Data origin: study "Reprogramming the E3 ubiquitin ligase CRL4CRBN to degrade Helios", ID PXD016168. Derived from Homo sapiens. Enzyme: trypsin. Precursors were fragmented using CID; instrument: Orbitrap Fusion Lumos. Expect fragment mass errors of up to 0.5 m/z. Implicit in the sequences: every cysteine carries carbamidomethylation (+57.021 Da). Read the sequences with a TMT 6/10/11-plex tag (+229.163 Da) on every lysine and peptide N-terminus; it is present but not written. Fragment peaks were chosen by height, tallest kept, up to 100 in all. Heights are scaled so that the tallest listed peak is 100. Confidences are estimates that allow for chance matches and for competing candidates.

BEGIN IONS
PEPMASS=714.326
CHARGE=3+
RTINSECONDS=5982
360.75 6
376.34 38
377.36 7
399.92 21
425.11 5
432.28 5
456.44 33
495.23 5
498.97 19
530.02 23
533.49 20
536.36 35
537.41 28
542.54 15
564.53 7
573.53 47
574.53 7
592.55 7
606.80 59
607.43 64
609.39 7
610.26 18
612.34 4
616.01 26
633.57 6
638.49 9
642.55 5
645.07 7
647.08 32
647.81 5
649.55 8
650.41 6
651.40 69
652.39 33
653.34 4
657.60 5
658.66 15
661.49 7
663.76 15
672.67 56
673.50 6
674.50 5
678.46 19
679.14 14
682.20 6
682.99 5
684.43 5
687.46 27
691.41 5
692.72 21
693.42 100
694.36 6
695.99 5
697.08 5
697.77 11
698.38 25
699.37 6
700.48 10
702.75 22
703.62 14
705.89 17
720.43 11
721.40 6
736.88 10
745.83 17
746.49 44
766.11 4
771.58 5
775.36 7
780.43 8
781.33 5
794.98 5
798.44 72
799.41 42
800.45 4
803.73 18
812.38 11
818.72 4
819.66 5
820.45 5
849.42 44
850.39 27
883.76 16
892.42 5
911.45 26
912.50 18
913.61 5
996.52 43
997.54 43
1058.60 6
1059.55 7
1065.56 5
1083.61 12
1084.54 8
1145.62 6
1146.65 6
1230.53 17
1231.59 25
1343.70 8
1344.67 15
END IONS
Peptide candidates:
#1 MACGAEFSM(ox)IM(ox)DCK - 0.99
Elemental formula: C82[13C]8H147N19[15N]2O28S5; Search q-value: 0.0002; Protein match: Protein RCC2 (RCC2, Q9P258); Neutral mass: 2139.956 Da
What each peak is:
- 376.34: y1
- 377.36: y1+i
- 399.92: y4²⁺
- 432.28: b2
- 456.44: y5²⁺
- 498.97: b7²⁺
- 530.02: y6²⁺
- 533.49: b8-H2O²⁺
- 536.36: y2
- 542.54: b8²⁺
- 573.53: y7²⁺
- 606.80: b9-H2O²⁺
- 616.01: b9²⁺
- 647.08: y8²⁺
- 651.40: y3
- 652.39: y3+i
- 672.67: b10²⁺
- 720.43: b5
- 721.40: b5+i
- 736.88: b11-H2O²⁺
- 745.83: b11²⁺
- 775.36: y11²⁺
- 780.43: y4-H2O
- 781.33: y4-H2O+i
- 798.44: y4
- 799.41: y4+i
- 803.73: b12²⁺
- 849.42: b6
- 850.39: b6+i
- 883.76: b13²⁺
- 911.45: y5
- 912.50: y5+i
- 996.52: b7
- 1058.60: y6
- 1065.56: b8-H2O
- 1083.61: b8
- 1084.54: b8+i
- 1145.62: y7
- 1230.53: b9
- 1343.70: b10